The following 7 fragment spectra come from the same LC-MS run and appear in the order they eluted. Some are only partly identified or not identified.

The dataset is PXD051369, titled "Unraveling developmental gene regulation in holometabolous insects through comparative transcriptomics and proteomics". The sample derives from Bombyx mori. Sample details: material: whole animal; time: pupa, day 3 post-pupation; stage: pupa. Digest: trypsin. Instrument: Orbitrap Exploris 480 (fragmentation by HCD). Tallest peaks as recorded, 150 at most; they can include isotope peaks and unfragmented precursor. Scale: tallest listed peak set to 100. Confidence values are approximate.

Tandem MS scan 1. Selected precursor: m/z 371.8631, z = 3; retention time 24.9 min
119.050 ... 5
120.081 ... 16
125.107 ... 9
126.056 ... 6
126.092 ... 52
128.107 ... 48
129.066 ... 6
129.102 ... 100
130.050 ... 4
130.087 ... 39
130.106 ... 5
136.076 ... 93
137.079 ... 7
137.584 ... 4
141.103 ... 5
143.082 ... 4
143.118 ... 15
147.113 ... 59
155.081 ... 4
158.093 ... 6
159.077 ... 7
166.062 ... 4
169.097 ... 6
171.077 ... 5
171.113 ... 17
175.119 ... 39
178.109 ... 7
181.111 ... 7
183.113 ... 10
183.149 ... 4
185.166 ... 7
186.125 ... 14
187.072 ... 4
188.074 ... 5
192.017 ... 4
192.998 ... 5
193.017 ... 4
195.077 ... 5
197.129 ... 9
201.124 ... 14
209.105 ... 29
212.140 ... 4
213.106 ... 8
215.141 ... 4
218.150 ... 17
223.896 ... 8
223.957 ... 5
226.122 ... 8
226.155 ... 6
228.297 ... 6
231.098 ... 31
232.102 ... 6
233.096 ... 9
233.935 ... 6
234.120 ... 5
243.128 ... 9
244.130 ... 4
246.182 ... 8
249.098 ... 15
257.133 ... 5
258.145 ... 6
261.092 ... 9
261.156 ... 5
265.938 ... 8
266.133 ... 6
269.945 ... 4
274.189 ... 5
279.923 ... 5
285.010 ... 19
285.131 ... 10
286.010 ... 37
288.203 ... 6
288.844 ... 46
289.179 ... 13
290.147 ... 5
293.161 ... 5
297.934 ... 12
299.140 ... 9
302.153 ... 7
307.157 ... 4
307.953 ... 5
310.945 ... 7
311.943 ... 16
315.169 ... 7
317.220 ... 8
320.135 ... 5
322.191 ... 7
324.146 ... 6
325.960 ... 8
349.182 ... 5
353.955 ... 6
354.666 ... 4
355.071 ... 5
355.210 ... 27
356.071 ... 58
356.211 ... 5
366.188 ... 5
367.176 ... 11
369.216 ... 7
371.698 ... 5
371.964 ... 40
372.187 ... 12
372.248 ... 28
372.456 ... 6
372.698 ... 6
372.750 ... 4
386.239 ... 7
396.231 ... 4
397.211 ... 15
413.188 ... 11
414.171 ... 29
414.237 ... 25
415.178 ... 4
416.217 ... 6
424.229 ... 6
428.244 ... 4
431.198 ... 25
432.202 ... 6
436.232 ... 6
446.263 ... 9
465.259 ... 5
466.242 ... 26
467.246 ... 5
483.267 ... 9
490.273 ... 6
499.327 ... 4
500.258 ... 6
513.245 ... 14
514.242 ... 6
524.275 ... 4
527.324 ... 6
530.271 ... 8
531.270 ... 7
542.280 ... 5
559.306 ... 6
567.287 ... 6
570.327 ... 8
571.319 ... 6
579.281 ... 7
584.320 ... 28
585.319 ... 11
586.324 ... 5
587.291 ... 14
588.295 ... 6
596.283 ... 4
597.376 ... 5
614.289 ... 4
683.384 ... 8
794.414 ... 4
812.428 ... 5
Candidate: [Acetyl]-KMEVTQHAK (very likely)
Theoretical neutral mass: 1112.5648 Da; Protein match: Ribosomal protein L37A (RpL37A, Q5UAP9); Order not fixed by the main ion series: none
Matched peaks: y1-H2O at 129.102; y1-NH3 at 130.087; y1-H2O isotope at 130.106; a1 at 143.118; y1 at 147.113; b1 at 171.113; y3++ at 178.109; y2-NH3 at 201.124; y2 at 218.150; b2-NH3 at 285.131; b2 at 302.153; b5-H2O++ at 307.157; y3 at 355.210; y3 isotope at 356.211; p-NH3+++ at 366.188; internal-TQH at 367.176; b3-H2O at 413.188; b3-NH3 at 414.171; b3-NH3 isotope at 415.178; b3 at 431.198; b3 isotope at 432.202; y4-H2O at 465.259; y4-NH3 at 466.242; y4-NH3 isotope at 467.246; y4 at 483.267; b4 at 530.271; y5-NH3 at 567.287; y5 at 584.320; y5 isotope at 585.319; y5 2nd isotope at 586.324; b5-NH3 at 614.289; y6 at 683.384; y7-H2O at 794.414; y7 at 812.428

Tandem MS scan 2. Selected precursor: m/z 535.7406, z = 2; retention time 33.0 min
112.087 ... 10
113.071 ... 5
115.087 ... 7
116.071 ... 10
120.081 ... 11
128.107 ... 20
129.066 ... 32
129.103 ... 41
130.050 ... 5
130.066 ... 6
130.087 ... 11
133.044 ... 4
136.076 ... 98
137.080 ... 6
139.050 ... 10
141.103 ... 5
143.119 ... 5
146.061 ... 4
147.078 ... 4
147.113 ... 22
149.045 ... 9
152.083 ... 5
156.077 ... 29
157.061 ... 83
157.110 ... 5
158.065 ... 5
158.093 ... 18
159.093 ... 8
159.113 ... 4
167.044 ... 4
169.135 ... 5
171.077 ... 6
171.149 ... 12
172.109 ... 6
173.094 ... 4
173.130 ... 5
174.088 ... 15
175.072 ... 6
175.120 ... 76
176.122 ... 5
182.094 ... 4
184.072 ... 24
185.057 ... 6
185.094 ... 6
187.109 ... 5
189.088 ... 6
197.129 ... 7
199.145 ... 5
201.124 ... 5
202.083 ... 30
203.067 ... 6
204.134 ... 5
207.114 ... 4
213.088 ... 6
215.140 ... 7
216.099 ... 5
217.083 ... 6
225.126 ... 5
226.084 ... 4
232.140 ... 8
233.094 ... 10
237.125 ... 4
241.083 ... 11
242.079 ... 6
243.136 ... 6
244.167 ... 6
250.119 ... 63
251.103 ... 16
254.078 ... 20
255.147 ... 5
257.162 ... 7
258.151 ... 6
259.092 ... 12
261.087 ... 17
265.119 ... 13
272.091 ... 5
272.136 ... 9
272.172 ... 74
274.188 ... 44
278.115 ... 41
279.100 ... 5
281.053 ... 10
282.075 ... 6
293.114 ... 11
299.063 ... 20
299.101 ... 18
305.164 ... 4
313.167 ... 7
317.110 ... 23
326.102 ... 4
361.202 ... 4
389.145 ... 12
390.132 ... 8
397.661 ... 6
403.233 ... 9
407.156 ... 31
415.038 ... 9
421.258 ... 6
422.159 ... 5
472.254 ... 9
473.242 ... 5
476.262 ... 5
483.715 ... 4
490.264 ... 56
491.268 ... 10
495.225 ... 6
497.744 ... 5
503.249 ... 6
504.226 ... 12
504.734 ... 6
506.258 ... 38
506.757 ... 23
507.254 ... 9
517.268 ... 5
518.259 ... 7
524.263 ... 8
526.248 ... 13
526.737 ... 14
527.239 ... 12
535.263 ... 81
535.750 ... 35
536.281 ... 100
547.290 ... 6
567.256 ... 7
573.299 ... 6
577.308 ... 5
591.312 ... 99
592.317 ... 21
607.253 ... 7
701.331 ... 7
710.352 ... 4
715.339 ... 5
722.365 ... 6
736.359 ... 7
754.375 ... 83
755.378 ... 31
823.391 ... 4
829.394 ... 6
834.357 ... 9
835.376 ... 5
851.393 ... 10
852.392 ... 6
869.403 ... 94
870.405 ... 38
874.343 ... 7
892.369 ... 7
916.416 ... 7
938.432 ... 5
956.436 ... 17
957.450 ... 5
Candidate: [Carbamidomethyl]-GSDYTSEVR (very likely)
Theoretical neutral mass: 1069.4676 Da; Protein match: Enoyl reductase (ER) domain-containing protein (100101183, A0A8R2C9J6); Order not fixed by the main ion series: none
Matched peaks: imm R-NH3 at 112.087; imm Y at 136.076; imm Y isotope at 137.080; y1-H2O at 157.110; y1-NH3 at 158.093; internal-TS-H2O at 171.077; a2 at 174.088; internal-SD-CO at 175.072; y1 at 175.120; y1 isotope at 176.122; b2-H2O at 184.072; internal-SD-H2O at 185.057; internal-TS at 189.088; b2 at 202.083; internal-SD at 203.067; internal-SE at 217.083; y4-NH3++ at 237.125; internal-DY-CO at 251.103; y2-NH3 at 257.162; internal-YT at 265.119; y2 at 274.188; internal-DY at 279.100; b3-H2O at 299.101; b3 at 317.110; y3 at 403.233; y4-H2O at 472.254; y4-NH3 at 473.242; y4 at 490.264; y4 isotope at 491.268; p-H2O++ at 526.737; p-H2O++ isotope at 527.239; y5-H2O at 573.299; y5 at 591.312; y5 isotope at 592.317; y6-H2O at 736.359; y6 at 754.375; y6 isotope at 755.378; y7-H2O at 851.393; y7-H2O isotope at 852.392; y7 at 869.403; y7 isotope at 870.405; y8-H2O at 938.432; y8 at 956.436

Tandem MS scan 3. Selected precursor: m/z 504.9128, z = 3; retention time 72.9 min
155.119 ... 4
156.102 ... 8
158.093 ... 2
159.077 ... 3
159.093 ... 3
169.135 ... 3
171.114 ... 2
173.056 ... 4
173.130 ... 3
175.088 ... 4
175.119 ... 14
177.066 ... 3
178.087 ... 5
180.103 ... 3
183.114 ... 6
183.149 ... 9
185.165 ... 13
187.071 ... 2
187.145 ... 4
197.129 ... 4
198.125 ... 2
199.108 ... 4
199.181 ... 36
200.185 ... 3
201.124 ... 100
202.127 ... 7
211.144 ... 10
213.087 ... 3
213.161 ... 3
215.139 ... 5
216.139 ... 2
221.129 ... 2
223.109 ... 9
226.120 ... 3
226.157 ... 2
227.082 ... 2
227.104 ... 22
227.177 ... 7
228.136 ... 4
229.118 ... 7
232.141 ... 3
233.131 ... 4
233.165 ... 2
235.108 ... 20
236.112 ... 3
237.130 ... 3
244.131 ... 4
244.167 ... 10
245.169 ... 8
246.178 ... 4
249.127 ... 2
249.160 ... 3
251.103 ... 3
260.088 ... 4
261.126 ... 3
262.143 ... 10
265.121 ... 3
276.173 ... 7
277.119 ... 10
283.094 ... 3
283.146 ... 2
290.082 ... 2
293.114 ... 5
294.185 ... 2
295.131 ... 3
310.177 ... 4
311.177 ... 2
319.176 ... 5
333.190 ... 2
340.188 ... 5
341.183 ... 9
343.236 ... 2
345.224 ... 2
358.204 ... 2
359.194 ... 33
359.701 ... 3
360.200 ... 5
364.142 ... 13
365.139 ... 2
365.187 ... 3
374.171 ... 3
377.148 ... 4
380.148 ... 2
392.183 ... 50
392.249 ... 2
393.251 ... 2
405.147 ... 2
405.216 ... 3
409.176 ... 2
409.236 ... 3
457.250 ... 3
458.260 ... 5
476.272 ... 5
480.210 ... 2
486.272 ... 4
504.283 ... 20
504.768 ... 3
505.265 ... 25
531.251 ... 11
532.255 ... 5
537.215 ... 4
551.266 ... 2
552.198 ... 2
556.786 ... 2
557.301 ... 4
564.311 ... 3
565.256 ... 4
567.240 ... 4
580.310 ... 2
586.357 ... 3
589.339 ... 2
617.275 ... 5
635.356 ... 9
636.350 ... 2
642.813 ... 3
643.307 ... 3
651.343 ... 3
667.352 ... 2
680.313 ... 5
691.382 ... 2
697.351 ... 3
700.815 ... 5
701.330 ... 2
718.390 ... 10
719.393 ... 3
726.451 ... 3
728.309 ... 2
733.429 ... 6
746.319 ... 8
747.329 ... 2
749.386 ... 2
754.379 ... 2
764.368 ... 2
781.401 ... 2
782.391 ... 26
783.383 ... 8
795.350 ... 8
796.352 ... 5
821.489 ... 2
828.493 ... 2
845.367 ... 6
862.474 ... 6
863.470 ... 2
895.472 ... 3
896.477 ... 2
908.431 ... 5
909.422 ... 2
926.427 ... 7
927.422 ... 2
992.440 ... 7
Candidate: DIGDSYEFKVPN[Deamidated]K (very likely)
Theoretical neutral mass: 1511.7144 Da; Order not fixed by the main ion series: D1-I2, G3-D4, S5-Y6, N12-K13
Matched peaks: y3++ at 180.103; a2 at 201.124; a2 isotope at 202.127; b2 at 229.118; y2-H2O at 244.131; internal-GDS at 260.088; y2 at 262.143; y3-H2O at 341.183; y3 at 359.194; y3 isotope at 360.200; internal-SYE at 380.148; internal-EFK at 405.216; y4 at 458.260; internal-EFKV at 504.283; y9++ at 556.786; y5 at 586.357; y11++ at 642.813; y6 at 733.429; y7 at 862.474; y7 isotope at 863.470

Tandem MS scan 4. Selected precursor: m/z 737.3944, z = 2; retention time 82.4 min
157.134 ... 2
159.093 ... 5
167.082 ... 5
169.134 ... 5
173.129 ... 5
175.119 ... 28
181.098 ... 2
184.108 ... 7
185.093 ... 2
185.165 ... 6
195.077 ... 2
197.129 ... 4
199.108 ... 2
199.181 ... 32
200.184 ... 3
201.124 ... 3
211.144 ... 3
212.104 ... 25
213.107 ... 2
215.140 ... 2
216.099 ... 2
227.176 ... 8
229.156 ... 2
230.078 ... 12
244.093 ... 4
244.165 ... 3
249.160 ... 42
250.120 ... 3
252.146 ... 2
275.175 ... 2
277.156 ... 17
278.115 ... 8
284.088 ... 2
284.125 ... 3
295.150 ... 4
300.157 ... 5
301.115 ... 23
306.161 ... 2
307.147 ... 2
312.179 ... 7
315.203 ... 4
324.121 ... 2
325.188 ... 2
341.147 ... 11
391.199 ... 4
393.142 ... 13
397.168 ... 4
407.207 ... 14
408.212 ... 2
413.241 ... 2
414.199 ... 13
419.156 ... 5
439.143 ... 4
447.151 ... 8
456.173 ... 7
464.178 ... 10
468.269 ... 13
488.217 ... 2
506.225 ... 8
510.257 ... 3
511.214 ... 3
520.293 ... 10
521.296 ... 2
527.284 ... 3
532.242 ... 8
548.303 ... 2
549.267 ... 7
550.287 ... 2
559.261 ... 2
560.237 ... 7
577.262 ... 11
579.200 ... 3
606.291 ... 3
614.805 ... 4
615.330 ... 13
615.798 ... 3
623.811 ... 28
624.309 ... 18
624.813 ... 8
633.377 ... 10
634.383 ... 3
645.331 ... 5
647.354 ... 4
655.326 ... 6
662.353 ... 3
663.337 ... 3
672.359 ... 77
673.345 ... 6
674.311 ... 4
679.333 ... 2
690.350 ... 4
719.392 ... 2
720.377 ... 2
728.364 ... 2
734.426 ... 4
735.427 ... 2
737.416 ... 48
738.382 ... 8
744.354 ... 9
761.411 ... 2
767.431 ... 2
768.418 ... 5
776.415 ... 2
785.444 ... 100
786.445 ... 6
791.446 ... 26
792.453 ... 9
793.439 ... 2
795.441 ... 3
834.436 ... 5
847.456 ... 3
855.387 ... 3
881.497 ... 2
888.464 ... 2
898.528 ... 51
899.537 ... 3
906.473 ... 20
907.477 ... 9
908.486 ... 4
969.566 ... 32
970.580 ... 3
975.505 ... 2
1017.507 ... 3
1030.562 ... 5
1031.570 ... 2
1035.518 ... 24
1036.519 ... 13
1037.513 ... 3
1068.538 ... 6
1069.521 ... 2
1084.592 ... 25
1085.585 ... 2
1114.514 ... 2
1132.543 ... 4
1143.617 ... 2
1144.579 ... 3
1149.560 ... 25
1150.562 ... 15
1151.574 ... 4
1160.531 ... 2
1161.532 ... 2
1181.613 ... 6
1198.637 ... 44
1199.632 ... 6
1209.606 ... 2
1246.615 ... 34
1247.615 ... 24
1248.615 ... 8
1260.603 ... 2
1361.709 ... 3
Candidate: IIPNEDGTLITMR picked at isotope +1 (near certain)
Theoretical neutral mass: 1471.7705 Da; Order not fixed by the main ion series: none
Matched peaks: y1 at 175.119; a2 at 199.181; a2 isotope at 200.184; b2 at 227.176; y2 at 306.161; internal-IPN at 325.188; internal-PNE at 341.147; y3 at 407.207; y3 isotope at 408.212; internal-PNED at 456.173; y4 at 520.293; y4 isotope at 521.296; b5-NH3 at 550.287; y11-H2O++ at 614.805; y11++ at 623.811; y11++ isotope at 624.309; y11++ 2nd isotope at 624.813; y5 at 633.377; y5 isotope at 634.383; y6 at 734.426; y6 isotope at 735.427; y7 at 791.446; y7 isotope at 792.453; y8-H2O at 888.464; y8 at 906.473; y8 isotope at 907.477; y8 2nd isotope at 908.486; y9-H2O at 1017.507; y9 at 1035.518; y9 isotope at 1036.519; y10-NH3 at 1132.543; y10 at 1149.560; y10 isotope at 1150.562; y10 2nd isotope at 1151.574; y11 at 1246.615; y11 isotope at 1247.615; y11 2nd isotope at 1248.615

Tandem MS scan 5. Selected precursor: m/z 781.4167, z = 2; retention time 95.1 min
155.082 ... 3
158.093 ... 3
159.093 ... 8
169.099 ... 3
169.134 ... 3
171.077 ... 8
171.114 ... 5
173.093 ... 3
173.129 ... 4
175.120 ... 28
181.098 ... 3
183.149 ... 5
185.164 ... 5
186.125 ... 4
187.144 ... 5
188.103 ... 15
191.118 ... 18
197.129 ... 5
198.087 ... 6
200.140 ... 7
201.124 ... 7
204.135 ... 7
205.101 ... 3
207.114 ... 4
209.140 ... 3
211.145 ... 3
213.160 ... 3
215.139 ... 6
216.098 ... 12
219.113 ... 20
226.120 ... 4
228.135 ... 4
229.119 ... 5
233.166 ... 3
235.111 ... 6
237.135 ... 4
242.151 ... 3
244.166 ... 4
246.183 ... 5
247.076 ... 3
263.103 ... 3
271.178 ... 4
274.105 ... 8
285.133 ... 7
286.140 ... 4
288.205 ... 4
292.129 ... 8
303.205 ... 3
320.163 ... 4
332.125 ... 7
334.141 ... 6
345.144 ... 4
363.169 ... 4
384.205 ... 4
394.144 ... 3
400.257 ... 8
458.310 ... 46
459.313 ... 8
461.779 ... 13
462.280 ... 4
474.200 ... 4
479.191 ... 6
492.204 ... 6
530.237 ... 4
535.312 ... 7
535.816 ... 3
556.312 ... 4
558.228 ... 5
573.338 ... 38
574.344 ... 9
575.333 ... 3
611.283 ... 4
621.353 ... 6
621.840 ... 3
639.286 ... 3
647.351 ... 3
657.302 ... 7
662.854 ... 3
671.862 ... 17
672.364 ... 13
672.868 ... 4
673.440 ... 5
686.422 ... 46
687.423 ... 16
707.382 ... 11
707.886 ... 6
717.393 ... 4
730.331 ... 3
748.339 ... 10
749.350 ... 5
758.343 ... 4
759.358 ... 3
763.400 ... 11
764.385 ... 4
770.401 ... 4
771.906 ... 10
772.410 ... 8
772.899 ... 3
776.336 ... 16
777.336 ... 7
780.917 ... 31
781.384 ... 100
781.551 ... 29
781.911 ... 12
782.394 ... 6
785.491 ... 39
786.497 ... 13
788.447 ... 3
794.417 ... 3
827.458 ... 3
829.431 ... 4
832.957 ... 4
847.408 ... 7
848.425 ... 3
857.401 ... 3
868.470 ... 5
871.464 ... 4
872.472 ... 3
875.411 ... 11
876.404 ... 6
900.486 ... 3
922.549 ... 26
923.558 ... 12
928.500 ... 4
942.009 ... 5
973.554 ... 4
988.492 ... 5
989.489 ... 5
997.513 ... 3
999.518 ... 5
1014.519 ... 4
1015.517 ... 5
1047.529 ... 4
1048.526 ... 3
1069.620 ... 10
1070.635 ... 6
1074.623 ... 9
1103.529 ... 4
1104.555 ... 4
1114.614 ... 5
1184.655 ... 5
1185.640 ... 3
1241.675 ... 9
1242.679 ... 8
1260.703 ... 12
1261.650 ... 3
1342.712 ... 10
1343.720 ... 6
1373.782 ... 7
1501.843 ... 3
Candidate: FATGDFHVIN[Deamidated]GILR picked at isotope +1 (very likely)
Theoretical neutral mass: 1559.8096 Da; Protein match: Exportin-2 (A0A8R2ANK0); Order not fixed by the main ion series: G11-I12
Matched peaks: internal-AT-H2O at 155.082; y1-NH3 at 158.093; internal-GI at 171.114; internal-AT at 173.093; y1 at 175.120; internal-VI-CO at 185.164; a2 at 191.118; internal-IN[Deamidated]-CO at 201.124; internal-HV-CO at 209.140; internal-VI at 213.160; b2 at 219.113; internal-IN[Deamidated] at 229.119; internal-DF-CO at 235.111; internal-HV at 237.135; internal-DF at 263.103; y2-NH3 at 271.178; internal-TGD at 274.105; internal-FH at 285.133; internal-IN[Deamidated]G at 286.140; y2 at 288.205; b3 at 320.163; internal-ATGD at 345.144; internal-FHV at 384.205; y4 at 458.310; y4 isotope at 459.313; y8++ at 461.779; y8++ isotope at 462.280; b5-H2O at 474.200; y9++ at 535.312; y9++ isotope at 535.816; y5-NH3 at 556.312; y5 at 573.338; y5 isotope at 574.344; a6 at 611.283; b6 at 639.286; y12-H2O++ at 662.854; y12++ at 671.862; y12++ isotope at 672.364; y12++ 2nd isotope at 672.868; y6 at 686.422; y6 isotope at 687.423; y13++ at 707.382; y13++ isotope at 707.886; a7 at 748.339; p-H2O++ at 771.906; p-H2O++ isotope at 772.410; b7 at 776.336; b7 isotope at 777.336; p++ at 780.917; y7 at 785.491; y7 isotope at 786.497; a8 at 847.408; b8-H2O at 857.401; b8 at 875.411; y8 at 922.549; y8 isotope at 923.558; b9 at 988.492; b9 isotope at 989.489; y9 at 1069.620; b10 at 1103.529; y10 at 1184.655; y11 at 1241.675; y11 isotope at 1242.679; y12 at 1342.712; y12 isotope at 1343.720

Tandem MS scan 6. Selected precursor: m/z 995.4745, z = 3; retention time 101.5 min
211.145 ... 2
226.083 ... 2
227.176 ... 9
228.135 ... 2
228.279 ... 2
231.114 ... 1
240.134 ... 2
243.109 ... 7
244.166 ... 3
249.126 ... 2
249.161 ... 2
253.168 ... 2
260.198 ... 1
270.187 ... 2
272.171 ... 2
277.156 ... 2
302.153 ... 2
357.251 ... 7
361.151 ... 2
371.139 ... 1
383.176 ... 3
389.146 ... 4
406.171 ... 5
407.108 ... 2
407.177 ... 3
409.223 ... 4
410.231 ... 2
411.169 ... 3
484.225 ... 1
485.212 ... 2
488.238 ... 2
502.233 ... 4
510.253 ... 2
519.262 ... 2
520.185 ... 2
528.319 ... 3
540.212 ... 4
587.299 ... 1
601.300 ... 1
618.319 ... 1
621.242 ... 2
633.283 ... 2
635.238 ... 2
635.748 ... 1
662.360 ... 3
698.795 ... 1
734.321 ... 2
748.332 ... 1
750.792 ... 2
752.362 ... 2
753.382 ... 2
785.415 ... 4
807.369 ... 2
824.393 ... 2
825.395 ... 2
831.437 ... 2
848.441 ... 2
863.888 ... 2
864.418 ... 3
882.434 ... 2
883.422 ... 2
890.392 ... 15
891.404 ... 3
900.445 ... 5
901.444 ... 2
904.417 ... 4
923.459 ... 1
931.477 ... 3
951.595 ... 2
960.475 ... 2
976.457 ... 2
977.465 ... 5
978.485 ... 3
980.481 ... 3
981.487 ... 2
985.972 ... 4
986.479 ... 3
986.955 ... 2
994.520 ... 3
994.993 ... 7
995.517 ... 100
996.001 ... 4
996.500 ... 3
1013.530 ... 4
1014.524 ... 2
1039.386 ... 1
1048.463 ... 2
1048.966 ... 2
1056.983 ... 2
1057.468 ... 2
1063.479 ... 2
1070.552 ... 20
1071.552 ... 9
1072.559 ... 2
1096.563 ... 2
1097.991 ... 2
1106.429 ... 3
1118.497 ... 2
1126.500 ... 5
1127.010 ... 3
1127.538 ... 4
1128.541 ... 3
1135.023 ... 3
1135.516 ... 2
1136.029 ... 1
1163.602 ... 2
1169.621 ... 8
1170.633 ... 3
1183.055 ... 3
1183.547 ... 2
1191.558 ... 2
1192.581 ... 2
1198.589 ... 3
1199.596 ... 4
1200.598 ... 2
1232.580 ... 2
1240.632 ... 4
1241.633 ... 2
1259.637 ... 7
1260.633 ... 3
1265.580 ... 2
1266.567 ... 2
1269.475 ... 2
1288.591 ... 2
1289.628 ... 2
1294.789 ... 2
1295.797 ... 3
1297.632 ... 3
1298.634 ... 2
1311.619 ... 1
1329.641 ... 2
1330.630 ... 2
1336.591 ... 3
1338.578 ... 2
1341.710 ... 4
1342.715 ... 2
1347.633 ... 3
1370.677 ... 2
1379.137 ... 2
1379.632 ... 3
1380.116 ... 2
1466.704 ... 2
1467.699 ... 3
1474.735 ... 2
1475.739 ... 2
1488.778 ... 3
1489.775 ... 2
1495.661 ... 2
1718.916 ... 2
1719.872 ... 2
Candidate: LLYGDSC[Carbamidomethyl]M[Oxidation]THAMVFTAVGLDEQGNPLK picked at isotope +1 (toss-up) or LLYGDSC[Carbamidomethyl]MTHAM[Oxidation]VFTAVGLDEQGNPLK picked at isotope +1 (long shot)
Too few site-determining ions to place the modification firmly.
Matched peaks, taking the likeliest candidate: b2 at 227.176; internal-AVG at 228.135; y2 at 260.198; internal-AMV at 302.153; y3 at 357.251; y5 at 528.319; b12++ at 698.795; b13++ at 748.332; y7 at 785.415; y8-H2O at 882.434; y8-NH3 at 883.422; y8 at 900.445; y8 isotope at 901.444; y9 at 1013.530; y10 at 1070.552; y10 isotope at 1071.552; y10 2nd isotope at 1072.559; y11 at 1169.621; y11 isotope at 1170.633; y24-H2O++ at 1288.591; y13 at 1341.710; y13 isotope at 1342.715; y25++ at 1379.137; y25++ isotope at 1379.632; y14 at 1488.778; y14 isotope at 1489.775

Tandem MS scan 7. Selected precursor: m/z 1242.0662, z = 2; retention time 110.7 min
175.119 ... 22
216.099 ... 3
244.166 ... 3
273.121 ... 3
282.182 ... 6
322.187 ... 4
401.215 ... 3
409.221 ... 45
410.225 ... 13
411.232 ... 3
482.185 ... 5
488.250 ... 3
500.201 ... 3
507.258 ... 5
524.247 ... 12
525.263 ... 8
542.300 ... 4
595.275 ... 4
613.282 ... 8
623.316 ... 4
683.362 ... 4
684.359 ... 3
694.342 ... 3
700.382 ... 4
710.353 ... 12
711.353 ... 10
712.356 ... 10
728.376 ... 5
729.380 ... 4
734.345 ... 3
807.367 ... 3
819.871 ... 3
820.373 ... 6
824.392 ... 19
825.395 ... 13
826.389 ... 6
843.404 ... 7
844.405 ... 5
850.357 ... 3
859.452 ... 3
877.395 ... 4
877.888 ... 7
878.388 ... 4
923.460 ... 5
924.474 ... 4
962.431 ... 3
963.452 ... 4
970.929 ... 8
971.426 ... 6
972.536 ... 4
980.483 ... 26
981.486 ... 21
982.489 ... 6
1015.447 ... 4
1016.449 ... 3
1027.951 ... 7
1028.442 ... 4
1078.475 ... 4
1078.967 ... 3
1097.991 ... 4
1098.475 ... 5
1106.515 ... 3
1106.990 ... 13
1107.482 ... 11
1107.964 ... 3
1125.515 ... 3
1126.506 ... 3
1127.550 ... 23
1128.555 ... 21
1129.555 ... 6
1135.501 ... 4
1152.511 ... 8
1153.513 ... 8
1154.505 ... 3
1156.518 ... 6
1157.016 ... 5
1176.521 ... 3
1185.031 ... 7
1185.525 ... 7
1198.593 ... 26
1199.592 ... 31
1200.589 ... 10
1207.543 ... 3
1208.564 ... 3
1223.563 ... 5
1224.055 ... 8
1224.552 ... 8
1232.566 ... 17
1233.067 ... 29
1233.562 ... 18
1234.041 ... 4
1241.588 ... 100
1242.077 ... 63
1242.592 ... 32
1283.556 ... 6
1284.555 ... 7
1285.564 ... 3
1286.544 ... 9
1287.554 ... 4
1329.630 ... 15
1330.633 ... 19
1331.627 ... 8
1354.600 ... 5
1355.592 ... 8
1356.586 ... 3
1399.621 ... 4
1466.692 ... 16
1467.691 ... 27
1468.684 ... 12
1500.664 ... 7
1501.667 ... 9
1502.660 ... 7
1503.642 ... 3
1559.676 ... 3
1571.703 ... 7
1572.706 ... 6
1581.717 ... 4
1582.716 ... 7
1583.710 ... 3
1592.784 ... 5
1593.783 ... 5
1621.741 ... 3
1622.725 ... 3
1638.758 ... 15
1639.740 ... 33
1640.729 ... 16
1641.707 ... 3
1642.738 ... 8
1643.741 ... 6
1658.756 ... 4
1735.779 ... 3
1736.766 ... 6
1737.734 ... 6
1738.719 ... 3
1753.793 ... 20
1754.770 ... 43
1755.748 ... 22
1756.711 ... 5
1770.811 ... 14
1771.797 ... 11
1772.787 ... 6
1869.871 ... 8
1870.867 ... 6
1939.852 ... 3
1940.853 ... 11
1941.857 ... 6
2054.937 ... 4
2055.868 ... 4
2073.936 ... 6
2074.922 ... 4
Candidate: ESDPALVQAATIC[Carbamidomethyl]YLC[Carbamidomethyl]AMSPER picked at isotope +1 (very likely)
Theoretical neutral mass: 2481.1338 Da; Order not fixed by the main ion series: E1-A5, C13-Y14, C16-M18, P20-E21
Matched peaks: y1 at 175.119; internal-PAL at 282.182; y3 at 401.215; b5-H2O at 482.185; y4 at 488.250; b5 at 500.201; b6-H2O at 595.275; b6 at 613.282; a7 at 684.359; b7-H2O at 694.342; b7 at 712.356; y7 at 850.357; y15-NH3++ at 877.395; y8 at 963.452; p-H2O++ at 1232.566; p-NH3++ at 1233.067; p-NH3++ isotope at 1233.562; y10 at 1286.544; y10 isotope at 1287.554; y11 at 1399.621; y12 at 1500.664; y12 isotope at 1501.667; y12 2nd isotope at 1502.660; y13 at 1571.703; y13 isotope at 1572.706; y14 at 1642.738; y14 isotope at 1643.741; y15-NH3 at 1753.793; y15 at 1770.811; y16 at 1869.871; y16 isotope at 1870.867